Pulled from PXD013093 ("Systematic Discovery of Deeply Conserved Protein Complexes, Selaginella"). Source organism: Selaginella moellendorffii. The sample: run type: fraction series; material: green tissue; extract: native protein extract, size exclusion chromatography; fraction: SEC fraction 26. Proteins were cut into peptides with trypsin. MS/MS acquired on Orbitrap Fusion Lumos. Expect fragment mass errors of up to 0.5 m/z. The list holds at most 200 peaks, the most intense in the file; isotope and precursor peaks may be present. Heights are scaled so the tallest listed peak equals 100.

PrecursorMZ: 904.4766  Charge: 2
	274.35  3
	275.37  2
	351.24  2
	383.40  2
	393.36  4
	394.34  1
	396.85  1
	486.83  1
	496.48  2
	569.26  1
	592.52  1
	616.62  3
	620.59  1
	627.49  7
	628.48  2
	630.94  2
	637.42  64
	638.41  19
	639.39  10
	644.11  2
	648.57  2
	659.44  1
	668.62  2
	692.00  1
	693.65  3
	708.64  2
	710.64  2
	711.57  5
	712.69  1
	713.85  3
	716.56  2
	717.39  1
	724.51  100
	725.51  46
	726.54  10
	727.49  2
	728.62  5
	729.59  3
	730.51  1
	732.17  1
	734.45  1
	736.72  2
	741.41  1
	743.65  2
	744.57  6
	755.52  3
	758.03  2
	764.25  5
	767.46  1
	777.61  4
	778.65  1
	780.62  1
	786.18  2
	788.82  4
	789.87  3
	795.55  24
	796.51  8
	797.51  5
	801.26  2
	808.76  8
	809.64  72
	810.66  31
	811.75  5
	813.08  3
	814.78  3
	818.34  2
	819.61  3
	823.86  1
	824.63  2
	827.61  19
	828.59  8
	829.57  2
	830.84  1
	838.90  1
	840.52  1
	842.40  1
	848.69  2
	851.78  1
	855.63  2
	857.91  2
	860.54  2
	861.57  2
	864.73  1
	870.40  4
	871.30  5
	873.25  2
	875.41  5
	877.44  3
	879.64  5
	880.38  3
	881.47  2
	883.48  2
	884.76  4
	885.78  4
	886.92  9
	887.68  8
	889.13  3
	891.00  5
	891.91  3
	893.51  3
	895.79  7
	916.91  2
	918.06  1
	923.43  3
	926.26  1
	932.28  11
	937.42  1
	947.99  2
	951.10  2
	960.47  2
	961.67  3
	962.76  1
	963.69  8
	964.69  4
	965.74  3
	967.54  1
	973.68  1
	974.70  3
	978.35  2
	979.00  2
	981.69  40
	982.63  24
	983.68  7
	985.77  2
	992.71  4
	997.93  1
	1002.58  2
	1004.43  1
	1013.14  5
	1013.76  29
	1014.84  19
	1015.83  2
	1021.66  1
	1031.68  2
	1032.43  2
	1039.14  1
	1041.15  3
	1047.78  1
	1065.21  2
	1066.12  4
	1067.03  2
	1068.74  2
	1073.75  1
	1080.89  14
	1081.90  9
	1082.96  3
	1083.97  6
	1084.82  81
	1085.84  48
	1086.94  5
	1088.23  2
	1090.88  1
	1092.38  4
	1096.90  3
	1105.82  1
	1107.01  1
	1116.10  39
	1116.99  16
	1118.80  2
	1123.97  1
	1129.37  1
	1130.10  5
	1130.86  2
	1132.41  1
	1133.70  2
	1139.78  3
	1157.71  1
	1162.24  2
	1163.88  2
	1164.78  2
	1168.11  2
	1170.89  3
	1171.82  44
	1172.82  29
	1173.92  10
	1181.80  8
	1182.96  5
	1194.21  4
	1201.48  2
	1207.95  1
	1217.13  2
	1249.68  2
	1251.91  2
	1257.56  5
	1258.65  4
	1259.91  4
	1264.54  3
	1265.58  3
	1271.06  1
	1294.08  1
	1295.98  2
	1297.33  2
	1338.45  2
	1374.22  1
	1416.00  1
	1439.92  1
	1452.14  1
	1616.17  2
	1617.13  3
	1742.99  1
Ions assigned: y3 = 393.36; y5 = 637.42; y6 = 724.51; y7 = 795.55; y8 = 981.69; y9 = 1080.89; y10 = 1181.80; b6 = 627.49; b7 = 728.62; b8 = 827.61; b9 = 1013.76; b10 = 1084.82; b11 = 1171.82; y7-H2O = 777.61; y8-H2O = 963.69; b5-H2O = 496.48; b7-H2O = 710.64; b8-H2O = 809.64; y3 iso1 = 394.34; b6 iso1 = 628.48; y5 iso1 = 638.41; y6 iso1 = 725.51; b7 iso1 = 729.59; y7-H2O iso1 = 778.65; y7 iso1 = 796.51; b8-H2O iso1 = 810.66; b8 iso1 = 828.59; y8 iso1 = 982.63; b9 iso1 = 1014.84; y9 iso1 = 1081.90; b10 iso1 = 1085.84; b11 iso1 = 1172.82; y10 iso1 = 1182.96
Best candidate: (+42.01)-ASVTLLTVWASPFSMR (confidence 90%)
Modifications: acetylation on the N-terminus
Molecular formula: C83H130N20O23S
Mass error: +2.7 ppm
Bonds covered: 7 of 15
Measured neutral mass: 1806.939 Da